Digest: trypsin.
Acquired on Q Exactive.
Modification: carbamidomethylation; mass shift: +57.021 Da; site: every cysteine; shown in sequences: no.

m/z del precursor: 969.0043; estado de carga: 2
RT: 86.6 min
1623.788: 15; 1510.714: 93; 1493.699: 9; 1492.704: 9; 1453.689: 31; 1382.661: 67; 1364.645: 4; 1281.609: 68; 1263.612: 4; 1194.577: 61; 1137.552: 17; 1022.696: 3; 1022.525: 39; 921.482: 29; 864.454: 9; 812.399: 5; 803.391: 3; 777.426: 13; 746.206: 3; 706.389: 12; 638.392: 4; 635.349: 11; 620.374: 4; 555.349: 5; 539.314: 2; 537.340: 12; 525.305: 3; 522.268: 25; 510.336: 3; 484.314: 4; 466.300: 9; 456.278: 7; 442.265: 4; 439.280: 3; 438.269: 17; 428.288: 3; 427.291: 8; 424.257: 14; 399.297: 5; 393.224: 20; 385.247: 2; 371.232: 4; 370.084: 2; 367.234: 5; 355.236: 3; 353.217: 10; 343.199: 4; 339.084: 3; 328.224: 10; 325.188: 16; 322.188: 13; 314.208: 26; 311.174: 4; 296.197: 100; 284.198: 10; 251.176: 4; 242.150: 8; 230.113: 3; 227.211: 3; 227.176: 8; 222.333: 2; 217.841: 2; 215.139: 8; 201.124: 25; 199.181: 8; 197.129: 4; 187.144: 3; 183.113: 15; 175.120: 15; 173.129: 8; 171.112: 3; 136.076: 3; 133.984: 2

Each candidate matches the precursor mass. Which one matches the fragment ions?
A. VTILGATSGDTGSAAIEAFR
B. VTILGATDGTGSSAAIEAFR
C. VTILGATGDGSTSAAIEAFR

A, sequence VTILGATSGDTGSAAIEAFR. Matched fragment ions of the b and y series: 23 for A, 19 for B and 19 for C.

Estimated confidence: 99%
Assignments:
171.11  int(LG)
173.13  a_2
175.12  y_1
183.11  b_2-H2O
187.14  int(TI-CO)
197.13  int(TI-H2O)
199.18  int(IL-CO)
201.12  b_2
215.14  int(TI)
227.18  int(IL)
230.11  int(GAT)
242.15  int(LGA)
284.20  int(ILG)
296.20  b_3-H2O
314.21  b_3
322.19  y_2
328.22  int(TIL)
343.20  int(LGAT)
355.24  int(ILGA)
385.25  int(TILG)
393.22  y_3
399.30  a_4
427.29  b_4
466.30  b_5-H2O
484.31  b_5
522.27  y_4
537.34  b_6-H2O
555.35  b_6
635.35  y_5
638.39  b_7-H2O
706.39  y_6
777.43  y_7
803.39  y_17-H2O++
812.40  y_17++
864.45  y_8
921.48  y_9
1022.53  y_10
1137.55  y_11
1194.58  y_12
1263.61  y_13-H2O
1281.61  y_13
1364.65  y_14-H2O
1382.66  y_14
1453.69  y_15
1492.70  y_16-H2O
1493.70  y_16-NH3
1510.71  y_16
1623.79  y_17